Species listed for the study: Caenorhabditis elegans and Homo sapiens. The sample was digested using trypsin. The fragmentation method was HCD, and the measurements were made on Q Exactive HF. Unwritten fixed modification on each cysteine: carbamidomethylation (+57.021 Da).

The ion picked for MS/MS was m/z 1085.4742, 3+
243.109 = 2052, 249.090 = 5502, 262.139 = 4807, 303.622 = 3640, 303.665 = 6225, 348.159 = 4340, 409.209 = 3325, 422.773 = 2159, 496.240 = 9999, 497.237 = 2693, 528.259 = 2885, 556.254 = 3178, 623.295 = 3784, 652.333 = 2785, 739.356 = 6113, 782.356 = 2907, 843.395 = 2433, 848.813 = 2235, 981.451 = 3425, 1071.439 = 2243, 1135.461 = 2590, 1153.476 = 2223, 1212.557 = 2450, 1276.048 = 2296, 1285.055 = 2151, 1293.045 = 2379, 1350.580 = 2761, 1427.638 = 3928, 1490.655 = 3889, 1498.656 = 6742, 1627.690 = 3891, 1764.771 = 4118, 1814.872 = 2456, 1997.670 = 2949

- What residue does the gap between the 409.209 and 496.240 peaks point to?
  The gap comes to 87.031. The residue that fits is serine (S), residue mass 87.032.

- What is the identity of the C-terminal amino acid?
  Lysine, written K.

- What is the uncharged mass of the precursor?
  Multiplying (m/z − 1.00728) by 3 gives a neutral mass of 3253.401 Da.

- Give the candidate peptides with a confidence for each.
  M(ox)TVAHMWFDNQIHEADTTENQSGVSFDK
Confidence in the match: 99%

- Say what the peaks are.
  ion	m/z
internal NQ	243.109
b2	249.090
y2	262.139
b3	348.159
y3	409.209
y4	496.240
a5	528.259
b5	556.254
b6-CH4SO	623.295
y6	652.333
y7	739.356
y9	981.451
b9	1135.461
y22-NH3(2+)	1276.048
b22-H2O(2+)	1293.045
y13	1427.638
b12	1490.655
y14	1498.656
b13	1627.690
y16	1764.771

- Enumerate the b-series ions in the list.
  b2, b3, b5, b9, b12 and b13.

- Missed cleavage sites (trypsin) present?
  Zero missed sites.

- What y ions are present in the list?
  y2, y3, y4, y6, y7, y9, y13, y14 and y16.